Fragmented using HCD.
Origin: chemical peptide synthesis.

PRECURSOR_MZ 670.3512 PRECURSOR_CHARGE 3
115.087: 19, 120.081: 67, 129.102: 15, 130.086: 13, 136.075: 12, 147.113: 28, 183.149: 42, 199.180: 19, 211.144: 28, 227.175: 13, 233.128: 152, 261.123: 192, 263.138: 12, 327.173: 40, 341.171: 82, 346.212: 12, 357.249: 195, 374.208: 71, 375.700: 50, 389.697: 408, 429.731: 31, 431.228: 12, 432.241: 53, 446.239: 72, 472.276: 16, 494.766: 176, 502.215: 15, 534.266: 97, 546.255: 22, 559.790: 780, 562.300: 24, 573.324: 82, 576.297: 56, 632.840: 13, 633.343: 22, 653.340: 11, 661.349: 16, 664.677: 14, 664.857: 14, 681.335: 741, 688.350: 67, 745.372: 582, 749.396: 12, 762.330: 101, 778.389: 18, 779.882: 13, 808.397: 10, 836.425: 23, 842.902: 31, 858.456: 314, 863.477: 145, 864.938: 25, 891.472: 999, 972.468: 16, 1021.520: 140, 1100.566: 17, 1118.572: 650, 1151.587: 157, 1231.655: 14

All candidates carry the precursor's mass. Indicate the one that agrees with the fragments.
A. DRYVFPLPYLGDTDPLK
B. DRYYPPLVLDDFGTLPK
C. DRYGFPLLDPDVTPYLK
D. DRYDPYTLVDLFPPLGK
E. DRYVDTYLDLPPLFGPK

Best fit: A

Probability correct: 99%
Annotation: Imm-F = 120.081, y1-H2O+ = 129.102, y1-NH3+ = 130.086, Imm-Y = 136.075, y1+ = 147.113, internal-PL-CO = 183.149, internal-PL = 211.144, internal-PY-CO = 233.128, internal-PY = 261.123, internal-YV = 263.138, b5++ = 341.171, y3+ = 357.249, internal-LPY = 374.208, b6++ = 389.697, y8++ = 429.731, internal-PYLG = 431.228, b7++ = 446.239, y4+ = 472.276, b8++ = 494.766, b4+ = 534.266, internal-PYLGD = 546.255, y10++ = 559.790, y5+ = 573.324, b9++ = 576.297, b10++ = 632.840, a5+ = 653.340, b11++ = 661.349, precursor-NH3+++ = 664.677, y12++ = 664.857, b5+ = 681.335, y6+ = 688.350, y7+ = 745.372, b6+ = 778.389, y8+ = 858.456, a7+ = 863.477, b7+ = 891.472, y9+ = 1021.520, y10-H2O+ = 1100.566, y10+ = 1118.572, b9+ = 1151.587, y11+ = 1231.655